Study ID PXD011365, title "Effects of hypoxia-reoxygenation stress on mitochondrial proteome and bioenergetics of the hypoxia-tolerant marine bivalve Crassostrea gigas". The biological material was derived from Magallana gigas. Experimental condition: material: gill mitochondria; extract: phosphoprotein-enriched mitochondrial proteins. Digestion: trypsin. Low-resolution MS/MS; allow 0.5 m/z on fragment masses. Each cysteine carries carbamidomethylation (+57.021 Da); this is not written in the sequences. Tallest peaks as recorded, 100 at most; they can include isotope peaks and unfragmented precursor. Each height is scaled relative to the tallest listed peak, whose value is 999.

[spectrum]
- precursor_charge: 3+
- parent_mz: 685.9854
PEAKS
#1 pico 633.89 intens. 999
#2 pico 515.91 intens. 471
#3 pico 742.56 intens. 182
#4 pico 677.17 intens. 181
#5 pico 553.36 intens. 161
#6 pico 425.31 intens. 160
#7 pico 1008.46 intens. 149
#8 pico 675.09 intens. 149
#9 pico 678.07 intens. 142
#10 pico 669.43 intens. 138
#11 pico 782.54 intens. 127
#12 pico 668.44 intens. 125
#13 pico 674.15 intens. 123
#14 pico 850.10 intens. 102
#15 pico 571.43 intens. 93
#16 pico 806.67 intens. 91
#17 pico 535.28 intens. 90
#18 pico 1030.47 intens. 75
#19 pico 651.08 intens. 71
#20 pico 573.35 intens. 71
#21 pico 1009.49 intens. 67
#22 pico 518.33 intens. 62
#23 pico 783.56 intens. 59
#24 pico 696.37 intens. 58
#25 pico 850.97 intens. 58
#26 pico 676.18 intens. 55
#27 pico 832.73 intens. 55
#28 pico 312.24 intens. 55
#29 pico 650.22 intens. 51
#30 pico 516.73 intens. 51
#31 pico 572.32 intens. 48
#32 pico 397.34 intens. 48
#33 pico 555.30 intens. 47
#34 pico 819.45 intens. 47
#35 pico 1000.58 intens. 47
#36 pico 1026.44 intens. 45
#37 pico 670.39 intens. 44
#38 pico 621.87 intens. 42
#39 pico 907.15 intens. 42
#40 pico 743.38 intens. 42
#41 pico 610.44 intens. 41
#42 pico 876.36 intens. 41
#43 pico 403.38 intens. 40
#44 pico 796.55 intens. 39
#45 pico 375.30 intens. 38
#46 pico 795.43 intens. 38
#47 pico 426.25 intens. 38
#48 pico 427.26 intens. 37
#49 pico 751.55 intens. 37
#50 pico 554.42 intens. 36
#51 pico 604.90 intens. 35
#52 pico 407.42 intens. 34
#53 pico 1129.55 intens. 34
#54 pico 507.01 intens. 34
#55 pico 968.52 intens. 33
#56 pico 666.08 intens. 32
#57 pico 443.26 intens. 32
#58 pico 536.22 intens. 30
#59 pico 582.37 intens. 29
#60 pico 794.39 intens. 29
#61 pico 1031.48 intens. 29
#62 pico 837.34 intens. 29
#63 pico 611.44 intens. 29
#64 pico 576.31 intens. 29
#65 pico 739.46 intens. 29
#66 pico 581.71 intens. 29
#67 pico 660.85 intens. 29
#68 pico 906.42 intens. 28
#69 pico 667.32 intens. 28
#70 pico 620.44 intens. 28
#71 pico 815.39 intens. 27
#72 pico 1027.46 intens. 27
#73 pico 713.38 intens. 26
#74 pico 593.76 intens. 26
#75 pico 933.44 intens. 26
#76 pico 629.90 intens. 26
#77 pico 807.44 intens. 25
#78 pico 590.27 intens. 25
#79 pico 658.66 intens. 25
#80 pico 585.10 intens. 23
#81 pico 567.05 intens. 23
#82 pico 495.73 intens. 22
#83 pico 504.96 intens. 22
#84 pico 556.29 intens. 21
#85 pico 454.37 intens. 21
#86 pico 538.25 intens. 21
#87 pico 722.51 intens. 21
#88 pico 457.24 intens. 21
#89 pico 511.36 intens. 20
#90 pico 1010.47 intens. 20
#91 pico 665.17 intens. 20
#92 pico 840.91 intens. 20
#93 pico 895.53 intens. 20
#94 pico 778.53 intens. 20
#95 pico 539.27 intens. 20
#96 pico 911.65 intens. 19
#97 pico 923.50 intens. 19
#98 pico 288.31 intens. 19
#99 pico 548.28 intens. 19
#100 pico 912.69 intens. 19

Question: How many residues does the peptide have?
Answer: The peptide has 20 residues.

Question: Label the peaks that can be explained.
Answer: 288.31 is y2 +LR | 518.33 is y4 +TE | 819.45 is y7 +EGD | 933.44 is y9 +GG | 1030.47 is y10 +P | 515.91 is y10^2 | 742.56 is y15^2 | 806.67 is y16^2 +K | 850.10 is y17^2 +S | 1026.44 is b10 | 1008.46 is b10-H2O | 553.36 is b11-H2O^2 | 675.09 is b14-H2O^2 | 1009.49 is b10-H2O 13C | 1027.46 is b10 13C | 1031.48 is y10 13C

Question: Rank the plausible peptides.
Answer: EDLSKPSGPDPGGEGDTELR (99%)

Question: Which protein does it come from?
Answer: EF-hand domain-containing protein (A0A8W8HVX8), residues 5 to 24.